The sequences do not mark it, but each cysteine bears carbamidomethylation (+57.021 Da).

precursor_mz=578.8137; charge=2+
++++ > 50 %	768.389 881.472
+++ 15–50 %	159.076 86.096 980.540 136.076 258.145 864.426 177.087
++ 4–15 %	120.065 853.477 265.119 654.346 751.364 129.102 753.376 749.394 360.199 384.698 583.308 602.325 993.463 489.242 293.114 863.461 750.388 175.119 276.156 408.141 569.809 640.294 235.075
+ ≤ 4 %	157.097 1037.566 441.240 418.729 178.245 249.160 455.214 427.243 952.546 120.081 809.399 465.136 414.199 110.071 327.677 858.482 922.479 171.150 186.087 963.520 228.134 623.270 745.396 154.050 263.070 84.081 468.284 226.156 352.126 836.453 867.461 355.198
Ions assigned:
84.081	immonium K-NH3
86.096	immonium L/I
120.065	y1
129.102	internal-VG-CO
157.097	internal-VG
159.076	y2-H2O
177.087	y2
186.087	internal-AN
226.156	b2
228.134	internal-NI
258.145	y3-H2O
276.156	y3
327.677	b6^2
355.198	b3
384.698	b7^2
414.199	internal-LDAN
441.240	b8^2
455.214	internal-PELD
468.284	b4
569.809	p-H2O^2
583.308	b5
640.294	internal-PELDAN
654.346	b6
751.364	b7-NH3
768.389	b7
853.477	a8
863.461	b8-H2O
881.472	b8
952.546	a9
963.520	b9-NH3
980.540	b9
1037.566	b10
Candidates:
* KPELDANIVGT 99%
Mods: none | Formula: C50H85N13O18 | Explained intensity: 74% | Backbone bonds with an ion: 9 of 10 | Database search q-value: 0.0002 | Measured neutral mass: 1155.613 Da | Order not fixed by the main ion series: K1-P2

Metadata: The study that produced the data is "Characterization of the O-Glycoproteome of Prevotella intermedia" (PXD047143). The sample was prepared from Prevotella intermedia ATCC 25611 = DSM 20706. The sample: strain: ATCC 25611. Protease used: trypsin. Data acquired on Orbitrap Fusion Lumos.